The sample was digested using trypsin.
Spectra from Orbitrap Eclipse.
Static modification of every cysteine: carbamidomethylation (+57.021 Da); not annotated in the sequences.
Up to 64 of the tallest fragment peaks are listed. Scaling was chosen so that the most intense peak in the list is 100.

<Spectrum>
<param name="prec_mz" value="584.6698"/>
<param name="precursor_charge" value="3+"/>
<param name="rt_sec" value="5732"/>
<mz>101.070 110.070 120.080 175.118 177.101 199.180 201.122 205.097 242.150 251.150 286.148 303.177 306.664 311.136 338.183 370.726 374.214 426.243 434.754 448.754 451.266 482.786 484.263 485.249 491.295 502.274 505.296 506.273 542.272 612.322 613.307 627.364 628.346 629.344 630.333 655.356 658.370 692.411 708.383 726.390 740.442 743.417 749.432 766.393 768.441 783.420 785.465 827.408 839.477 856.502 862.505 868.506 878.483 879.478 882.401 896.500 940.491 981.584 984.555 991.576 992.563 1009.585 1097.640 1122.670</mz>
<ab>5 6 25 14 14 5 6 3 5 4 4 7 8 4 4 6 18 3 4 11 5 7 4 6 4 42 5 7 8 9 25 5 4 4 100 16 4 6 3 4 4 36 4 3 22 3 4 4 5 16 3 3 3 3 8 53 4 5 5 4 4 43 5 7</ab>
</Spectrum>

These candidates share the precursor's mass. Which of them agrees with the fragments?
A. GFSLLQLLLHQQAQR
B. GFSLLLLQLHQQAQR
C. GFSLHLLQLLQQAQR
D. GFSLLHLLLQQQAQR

C (GFSLHLLQLLQQAQR).

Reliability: high
Annotation: 630.333 = y5; 896.500 = b8; 1009.585 = b9; 502.274 = y4; 743.417 = y6; 613.307 = y5-NH3; 120.080 = F immonium; 768.441 = b7; 374.214 = y3; 856.502 = y7; 655.356 = b6; 177.101 = a2; 175.118 = y1; 448.754 = b8++; 542.272 = b5; 1122.670 = b10; 303.177 = y2; 110.070 = H immonium; 485.249 = y4-NH3; 201.122 = SL internal; 451.266 = SLHL internal; 505.296 = b9++; 627.364 = a6; 839.477 = y7-NH3; 984.555 = y8; 242.150 = LQ internal; 101.070 = Q immonium; 1097.640 = y9; 981.584 = a9; 740.442 = a7; 338.183 = SLH internal; 991.576 = b9-H2O; 992.563 = b9-NH3; 726.390 = y6-NH3; 251.150 = LH internal; 286.148 = y2-NH3; 484.263 = y4-H2O; 868.506 = a8; 205.097 = b2; 879.478 = b8-NH3; 878.483 = b8-H2O